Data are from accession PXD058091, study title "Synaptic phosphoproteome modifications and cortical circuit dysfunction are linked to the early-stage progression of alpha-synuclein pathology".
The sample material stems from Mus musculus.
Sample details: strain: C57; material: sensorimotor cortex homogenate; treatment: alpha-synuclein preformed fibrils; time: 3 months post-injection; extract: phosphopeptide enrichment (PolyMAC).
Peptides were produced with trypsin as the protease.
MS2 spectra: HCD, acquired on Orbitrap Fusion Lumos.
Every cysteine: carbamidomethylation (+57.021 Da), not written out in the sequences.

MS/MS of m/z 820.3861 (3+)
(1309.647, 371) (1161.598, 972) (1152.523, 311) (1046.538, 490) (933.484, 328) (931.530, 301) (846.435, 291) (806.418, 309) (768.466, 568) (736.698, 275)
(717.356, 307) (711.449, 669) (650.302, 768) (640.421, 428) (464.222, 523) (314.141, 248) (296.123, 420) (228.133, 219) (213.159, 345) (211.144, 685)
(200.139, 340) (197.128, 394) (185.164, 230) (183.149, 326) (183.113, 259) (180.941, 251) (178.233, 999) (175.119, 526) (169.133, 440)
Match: SGRLLLAGYDDFNCNIWDAMK [high, 90%]
Modified residues: only the fixed ones; Formula: C108H163N29O33S2; Monoisotopic mass: 2458.1410 Da; Precursor mass error: -1.8 ppm; Bond coverage: 7 of 20; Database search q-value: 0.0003; Protein match: Guanine nucleotide-binding protein G(I)/G(S)/G(T) subunit beta-2 (Gnb2, P62880); Species: Mus musculus
Annotation: 464.222 [y4], 640.421 [b6], 650.302 [y5], 711.449 [b7], 768.466 [b8], 931.530 [b9], 1161.598 [b11]